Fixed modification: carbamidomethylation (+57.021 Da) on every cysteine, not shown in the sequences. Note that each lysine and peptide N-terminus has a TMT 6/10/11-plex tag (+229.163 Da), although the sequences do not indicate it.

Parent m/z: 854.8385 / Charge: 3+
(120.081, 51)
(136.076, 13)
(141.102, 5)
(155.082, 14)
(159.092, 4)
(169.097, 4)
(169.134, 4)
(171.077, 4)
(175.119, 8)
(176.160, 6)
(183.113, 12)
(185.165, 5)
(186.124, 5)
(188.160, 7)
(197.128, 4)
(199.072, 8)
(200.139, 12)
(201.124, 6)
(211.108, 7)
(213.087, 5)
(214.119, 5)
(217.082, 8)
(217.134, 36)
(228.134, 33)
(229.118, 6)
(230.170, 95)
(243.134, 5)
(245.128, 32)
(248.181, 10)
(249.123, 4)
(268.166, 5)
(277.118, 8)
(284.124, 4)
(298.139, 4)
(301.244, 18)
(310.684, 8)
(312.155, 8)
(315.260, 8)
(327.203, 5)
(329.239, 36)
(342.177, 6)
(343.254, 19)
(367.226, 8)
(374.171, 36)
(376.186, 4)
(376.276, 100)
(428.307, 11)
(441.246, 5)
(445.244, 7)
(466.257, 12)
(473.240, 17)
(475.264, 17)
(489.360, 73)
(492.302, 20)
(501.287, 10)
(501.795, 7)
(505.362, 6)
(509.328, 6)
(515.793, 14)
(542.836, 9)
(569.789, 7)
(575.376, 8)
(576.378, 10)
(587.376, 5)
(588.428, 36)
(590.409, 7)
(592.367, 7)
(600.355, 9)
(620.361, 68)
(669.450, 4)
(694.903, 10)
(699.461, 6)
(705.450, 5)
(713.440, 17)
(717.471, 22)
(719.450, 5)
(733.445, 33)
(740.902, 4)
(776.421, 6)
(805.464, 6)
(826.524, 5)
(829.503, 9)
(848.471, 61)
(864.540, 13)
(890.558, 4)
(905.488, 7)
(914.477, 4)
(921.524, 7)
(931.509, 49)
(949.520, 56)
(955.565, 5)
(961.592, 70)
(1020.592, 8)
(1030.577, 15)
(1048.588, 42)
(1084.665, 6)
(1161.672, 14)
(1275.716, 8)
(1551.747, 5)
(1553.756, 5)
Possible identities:
#1 VYQIDTVINLNVPFEVIK (99%)
Elemental formula: C115[13C]8H198N24[15N]2O32; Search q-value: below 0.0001; Species: Mus musculus
Ions assigned:
| m/z | ion |
|---|---|
| 376.276 | y1 |
| 489.360 | y2 |
| 588.428 | y3 |
| 717.471 | y4 |
| 864.540 | y5 |
| 961.592 | y6 |
| 329.239 | b1 |
| 492.302 | b2 |
| 620.361 | b3 |
| 733.445 | b4 |
| 848.471 | b5 |
| 949.520 | b6 |
| 1048.588 | b7 |
| 1161.672 | b8 |
| 1275.716 | b9 |
| 699.461 | y4-H2O |
| 931.509 | b6-H2O |
| 1030.577 | b7-H2O |
| 301.244 | a1 |
| 592.367 | a3 |
| 705.450 | a4 |
| 921.524 | a6 |
| 1020.592 | a7 |
| 169.134 | int VP-CO |
| 183.113 | int TV-H2O |
| 186.124 | int NV-CO |
| 197.128 | int VP |
| 199.072 | int DT-H2O |
| 200.139 | int IN-CO |
| 201.124 | int TV |
| 214.119 | int NV |
| 217.082 | int DT |
| 217.134 | int PF-CO |
| 228.134 | int IN |
| 229.118 | int ID |
| 245.128 | int PF |
| 249.123 | int FE-CO |
| 277.118 | int FE |
| 327.203 | int VIN |
| 342.177 | int NLN |
| 374.171 | int PFE |
| 376.186 | int FEV |
| 441.246 | int NLNV |
| 473.240 | int VPFE |
| 120.081 | Imm-F |
| 136.076 | Imm-Y |
| 230.170 | whole tag |

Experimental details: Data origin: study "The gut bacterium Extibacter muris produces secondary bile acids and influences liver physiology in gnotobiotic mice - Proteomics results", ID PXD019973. Organism: Mus musculus. Sample details: material: liver. Digestion: trypsin. Measured on Q Exactive HF.